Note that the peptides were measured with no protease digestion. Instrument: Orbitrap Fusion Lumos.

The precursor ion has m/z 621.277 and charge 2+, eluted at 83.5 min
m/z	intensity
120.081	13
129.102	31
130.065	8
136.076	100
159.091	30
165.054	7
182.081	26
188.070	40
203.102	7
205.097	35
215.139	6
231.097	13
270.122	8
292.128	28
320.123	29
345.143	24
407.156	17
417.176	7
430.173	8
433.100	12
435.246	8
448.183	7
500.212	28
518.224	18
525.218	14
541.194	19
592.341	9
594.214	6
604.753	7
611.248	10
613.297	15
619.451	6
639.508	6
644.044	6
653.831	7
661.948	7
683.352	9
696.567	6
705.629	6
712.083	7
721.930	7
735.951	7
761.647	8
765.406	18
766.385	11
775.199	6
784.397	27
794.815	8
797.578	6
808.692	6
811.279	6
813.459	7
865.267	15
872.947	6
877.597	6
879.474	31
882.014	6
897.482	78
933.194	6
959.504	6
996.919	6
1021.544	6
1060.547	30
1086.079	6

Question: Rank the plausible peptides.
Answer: TEWTIYQDW
Reliability: 99%
Alternative assignments: none

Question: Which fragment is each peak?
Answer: y1 (205.097), y2 (320.123), y3 (448.183), y4 (611.248), b2 (231.097), b3 (417.176), b4 (518.224), y3-H2O (430.173), y4-NH3 (594.214), b4-H2O (500.212), b5-H2O (613.297), a2 (203.102), internal-YQD (407.156), immonium Y (136.076), immonium W (159.091)

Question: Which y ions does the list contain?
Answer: y1, y2, y3 and y4.

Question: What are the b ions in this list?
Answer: b2, b3 and b4.